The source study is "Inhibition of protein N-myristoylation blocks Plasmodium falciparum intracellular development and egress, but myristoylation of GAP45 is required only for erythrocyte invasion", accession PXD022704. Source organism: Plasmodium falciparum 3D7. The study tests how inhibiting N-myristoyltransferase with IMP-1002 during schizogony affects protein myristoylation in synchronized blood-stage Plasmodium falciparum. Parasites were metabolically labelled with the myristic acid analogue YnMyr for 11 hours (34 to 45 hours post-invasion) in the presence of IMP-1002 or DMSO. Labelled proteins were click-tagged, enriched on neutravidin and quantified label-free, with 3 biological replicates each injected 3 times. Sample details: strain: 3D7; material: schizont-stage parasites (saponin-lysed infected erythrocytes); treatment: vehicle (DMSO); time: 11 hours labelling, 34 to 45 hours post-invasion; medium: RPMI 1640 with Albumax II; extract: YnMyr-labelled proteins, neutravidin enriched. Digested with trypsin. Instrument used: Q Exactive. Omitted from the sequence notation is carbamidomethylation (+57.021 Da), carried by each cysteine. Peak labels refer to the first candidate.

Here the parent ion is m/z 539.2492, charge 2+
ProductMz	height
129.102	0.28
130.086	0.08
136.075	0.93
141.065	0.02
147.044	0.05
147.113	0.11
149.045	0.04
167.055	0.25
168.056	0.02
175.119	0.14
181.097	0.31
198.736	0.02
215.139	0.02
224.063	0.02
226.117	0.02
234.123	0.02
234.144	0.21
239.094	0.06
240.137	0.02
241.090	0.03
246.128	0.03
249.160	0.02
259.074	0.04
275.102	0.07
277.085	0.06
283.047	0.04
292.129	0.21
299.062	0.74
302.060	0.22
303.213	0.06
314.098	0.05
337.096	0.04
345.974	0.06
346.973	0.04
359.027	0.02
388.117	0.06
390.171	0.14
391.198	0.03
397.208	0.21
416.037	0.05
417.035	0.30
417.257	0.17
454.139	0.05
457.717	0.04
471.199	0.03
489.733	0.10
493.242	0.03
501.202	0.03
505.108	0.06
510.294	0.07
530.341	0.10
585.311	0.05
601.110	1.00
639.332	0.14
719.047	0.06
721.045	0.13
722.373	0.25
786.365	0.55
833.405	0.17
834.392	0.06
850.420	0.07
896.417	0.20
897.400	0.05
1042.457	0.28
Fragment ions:
147.113 y1+ +K
234.144 y2+ +S
397.208 y3+ +Y
510.294 y4+ +L
639.332 y5+ +E
786.365 y6+ +M[Oxidation]
457.717 y7++ +Q
292.129 b2+ +YQ
129.102 y1-H2O+
130.086 y1-NH3+
722.373 y6-CH4SO+
896.417 y7-H2O+
897.400 y7-NH3+
275.102 b2-NH3+
390.171 int(M[Oxidation]EL)
136.075 Y immonium
Peptide call: YQM[Oxidation]ELYSK, 99%
Modifications: oxidation on M3 | Theoretical neutral mass: 1076.4848 Da | Error: -0.9 ppm | Intensity explained: 40% | Protein: Cytoadherence linked asexual protein 9 (PF3D7_0935800, Q8I2G2) | Position in protein: 347-354